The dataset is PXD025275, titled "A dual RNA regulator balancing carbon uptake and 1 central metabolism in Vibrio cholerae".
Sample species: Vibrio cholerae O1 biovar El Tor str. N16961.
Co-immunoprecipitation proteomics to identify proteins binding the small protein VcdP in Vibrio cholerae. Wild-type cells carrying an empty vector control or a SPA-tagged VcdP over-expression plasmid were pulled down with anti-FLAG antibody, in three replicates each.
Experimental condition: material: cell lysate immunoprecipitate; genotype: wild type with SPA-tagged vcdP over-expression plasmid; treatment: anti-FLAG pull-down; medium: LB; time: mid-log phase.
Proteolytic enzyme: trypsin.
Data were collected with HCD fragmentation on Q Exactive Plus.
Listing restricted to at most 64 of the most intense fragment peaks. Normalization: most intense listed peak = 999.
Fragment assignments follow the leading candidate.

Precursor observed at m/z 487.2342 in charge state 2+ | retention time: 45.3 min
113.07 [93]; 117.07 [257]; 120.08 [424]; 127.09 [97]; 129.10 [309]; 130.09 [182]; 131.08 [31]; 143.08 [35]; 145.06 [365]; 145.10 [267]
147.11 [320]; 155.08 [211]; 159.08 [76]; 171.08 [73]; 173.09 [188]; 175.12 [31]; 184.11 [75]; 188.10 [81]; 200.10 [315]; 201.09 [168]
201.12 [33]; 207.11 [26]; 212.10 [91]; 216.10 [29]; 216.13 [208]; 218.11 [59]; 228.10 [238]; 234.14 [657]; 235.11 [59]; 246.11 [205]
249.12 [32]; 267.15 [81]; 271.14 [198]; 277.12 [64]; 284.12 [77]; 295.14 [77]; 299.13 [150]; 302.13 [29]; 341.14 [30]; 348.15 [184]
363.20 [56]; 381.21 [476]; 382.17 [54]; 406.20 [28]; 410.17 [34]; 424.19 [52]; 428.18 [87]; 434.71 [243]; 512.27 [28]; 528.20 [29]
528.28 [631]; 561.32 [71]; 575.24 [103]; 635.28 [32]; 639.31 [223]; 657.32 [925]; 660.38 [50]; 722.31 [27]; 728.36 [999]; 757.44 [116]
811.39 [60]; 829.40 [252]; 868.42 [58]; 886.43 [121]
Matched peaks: 147.11 y1 +K, 234.14 y2 +S, 381.21 y3 +F, 528.28 y4 +F, 657.32 y5 +E, 728.36 y6 +A, 829.40 y7 +T, 886.43 y8 +G, 145.06 b2 +SG, 246.11 b3 +T, 129.10 y1-H2O, 130.09 y1-NH3, 216.13 y2-H2O, 363.20 y3-H2O, 639.31 y5-H2O, 811.39 y7-H2O, 406.20 y7-H2O 2+, 868.42 y8-H2O, 434.71 y8-H2O 2+, 228.10 b3-H2O, 299.13 b4-H2O, 428.18 b5-H2O, 575.24 b6-H2O, 722.31 b7-H2O, 117.07 a2, 218.11 a3, 131.08 int GT-CO, 145.10 int TA-CO, 155.08 int TA-H2O, 159.08 int GT, 173.09 int TA, 201.09 int AE, 207.11 int FS-CO, 235.11 int FS, 249.12 int EF-CO, 267.15 int FF-CO, 277.12 int EF, 284.12 int TAE-H2O, 295.14 int FF, 302.13 int TAE, 348.15 int AEF, 382.17 int FFS, 424.19 int EFF, 120.08 imm(F)
Candidates, best first:
#1 SGTAEFFSK	firm
Calculated monoisotopic mass: 972.4553 Da
Mass error: -1.5 ppm
Matched intensity: 86%
From protein: Chaperone protein HtpG (htpG, P22359)
Residues: 105-113
Order taken from the database: none